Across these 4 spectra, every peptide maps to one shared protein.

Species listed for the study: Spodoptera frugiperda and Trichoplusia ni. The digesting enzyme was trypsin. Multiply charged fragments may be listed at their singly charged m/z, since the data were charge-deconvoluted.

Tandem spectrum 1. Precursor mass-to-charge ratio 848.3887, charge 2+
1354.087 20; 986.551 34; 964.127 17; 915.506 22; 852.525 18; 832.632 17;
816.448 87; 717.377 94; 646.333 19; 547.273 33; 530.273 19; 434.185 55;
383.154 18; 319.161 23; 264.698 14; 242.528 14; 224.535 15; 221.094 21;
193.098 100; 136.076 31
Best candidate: GYGSDDDAVVAVIDGDK
Probability: 99%
Annotation: 319.161 -> y3+, 434.185 -> y4+, 547.273 -> y5+, 646.333 -> y6+, 717.377 -> y7+, 816.448 -> y8+, 915.506 -> y9+, 986.551 -> y10+, 221.094 -> b2+, 193.098 -> a2+, 136.076 -> Imm-Y

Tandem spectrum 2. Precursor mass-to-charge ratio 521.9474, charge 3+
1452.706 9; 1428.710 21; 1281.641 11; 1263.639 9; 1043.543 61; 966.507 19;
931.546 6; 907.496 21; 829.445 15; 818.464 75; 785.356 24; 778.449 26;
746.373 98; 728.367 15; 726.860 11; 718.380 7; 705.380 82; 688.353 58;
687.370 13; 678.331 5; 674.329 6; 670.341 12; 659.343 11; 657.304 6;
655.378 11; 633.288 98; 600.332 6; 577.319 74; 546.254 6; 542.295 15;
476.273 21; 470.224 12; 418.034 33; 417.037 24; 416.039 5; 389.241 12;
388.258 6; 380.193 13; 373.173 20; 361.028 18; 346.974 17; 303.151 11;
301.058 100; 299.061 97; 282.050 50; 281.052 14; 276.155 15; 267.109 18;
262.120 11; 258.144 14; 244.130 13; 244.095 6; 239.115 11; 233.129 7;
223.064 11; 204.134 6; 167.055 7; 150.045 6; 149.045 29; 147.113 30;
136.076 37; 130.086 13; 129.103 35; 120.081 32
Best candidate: DKEPYILQTSLEK
Probability: 99%
Annotation: 147.113 -> y1+, 276.155 -> y2+, 389.241 -> y3+, 476.273 -> y4+, 577.319 -> y5+, 705.380 -> y6+, 818.464 -> y7+, 931.546 -> y8+, 244.130 -> b2+, 373.173 -> b3+, 470.224 -> b4+, 633.288 -> b5+, 746.373 -> b6+, 129.103 -> y1-H2O+, 130.086 -> y1-NH3+, 258.144 -> y2-H2O+, 687.370 -> y6-H2O+, 688.353 -> y6-NH3+, 728.367 -> b6-H2O+, 718.380 -> a6+, 136.076 -> Imm-Y

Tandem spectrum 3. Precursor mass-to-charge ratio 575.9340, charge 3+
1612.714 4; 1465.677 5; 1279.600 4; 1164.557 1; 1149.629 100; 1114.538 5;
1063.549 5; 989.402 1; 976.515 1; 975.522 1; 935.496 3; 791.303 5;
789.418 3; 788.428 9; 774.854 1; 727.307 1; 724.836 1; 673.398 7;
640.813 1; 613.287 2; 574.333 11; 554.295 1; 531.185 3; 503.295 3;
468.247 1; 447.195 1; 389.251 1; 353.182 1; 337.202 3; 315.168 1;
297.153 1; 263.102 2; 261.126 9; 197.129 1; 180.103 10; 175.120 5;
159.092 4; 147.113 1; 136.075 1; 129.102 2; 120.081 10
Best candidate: IM(ox)WDNDFDVANNKK
Probability: 99%
Annotation: 147.113 -> y1+, 389.251 -> y3+, 503.295 -> y4+, 574.333 -> y5+, 673.398 -> y6+, 337.202 -> y6++, 788.428 -> y7+, 935.496 -> y8+, 468.247 -> y8++, 1164.557 -> y10+, 1279.600 -> y11+, 1465.677 -> y12+, 1612.714 -> y13+, 261.126 -> b2+, 791.303 -> b6+, 129.102 -> y1-H2O+, 724.836 -> y12-NH3++, 197.129 -> b2-CH4SO+, 727.307 -> b6-CH4SO+, 989.402 -> b8-CH4SO+, 531.185 -> internal-WDND, 120.081 -> Imm-F, 159.092 -> Imm-W

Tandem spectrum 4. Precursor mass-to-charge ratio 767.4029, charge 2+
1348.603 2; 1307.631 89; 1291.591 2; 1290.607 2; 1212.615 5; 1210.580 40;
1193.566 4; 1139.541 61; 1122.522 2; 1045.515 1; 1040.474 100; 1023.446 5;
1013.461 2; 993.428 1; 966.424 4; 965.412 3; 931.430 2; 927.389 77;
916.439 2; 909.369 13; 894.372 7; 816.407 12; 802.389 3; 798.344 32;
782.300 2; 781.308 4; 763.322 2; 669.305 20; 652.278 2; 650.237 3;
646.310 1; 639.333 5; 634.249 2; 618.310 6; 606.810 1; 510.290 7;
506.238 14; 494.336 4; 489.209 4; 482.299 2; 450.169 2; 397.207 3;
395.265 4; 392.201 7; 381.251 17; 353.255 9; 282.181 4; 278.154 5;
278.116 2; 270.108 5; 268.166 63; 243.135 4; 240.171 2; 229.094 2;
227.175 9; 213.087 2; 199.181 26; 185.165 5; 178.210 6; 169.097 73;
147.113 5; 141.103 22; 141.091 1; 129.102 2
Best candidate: LLPAVIEEYNNMK
Probability: 99%
Annotation: 147.113 -> y1+, 278.154 -> y2+, 392.201 -> y3+, 506.238 -> y4+, 669.305 -> y5+, 798.344 -> y6+, 927.389 -> y7+, 1040.474 -> y8+, 1139.541 -> y9+, 1210.580 -> y10+, 1307.631 -> y11+, 227.175 -> b2+, 395.265 -> b4+, 494.336 -> b5+, 129.102 -> y1-H2O+, 489.209 -> y4-NH3+, 652.278 -> y5-NH3+, 909.369 -> y7-H2O+, 1023.446 -> y8-NH3+, 1122.522 -> y9-NH3+, 1290.607 -> y11-NH3+, 199.181 -> a2+, 141.103 -> internal-PA-CO, 169.097 -> internal-PA, 229.094 -> internal-NN, 243.135 -> internal-IE, 268.166 -> internal-PAV, 278.116 -> internal-YN, 282.181 -> internal-LPA, 381.251 -> internal-LPAV, 510.290 -> internal-PAVIE, 639.333 -> internal-PAVIEE

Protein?
Elongator complex protein 1 (LOC113503364, A0A7E5WLQ1, Trichoplusia ni).

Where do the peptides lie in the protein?
IMWDNDFDVANNKK (340-353), GYGSDDDAVVAVIDGDK (377-393), LLPAVIEEYNNMK (1064-1076), DKEPYILQTSLEK (1195-1207).

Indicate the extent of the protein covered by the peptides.
They account for 57 of the protein's 1273 residues (4%).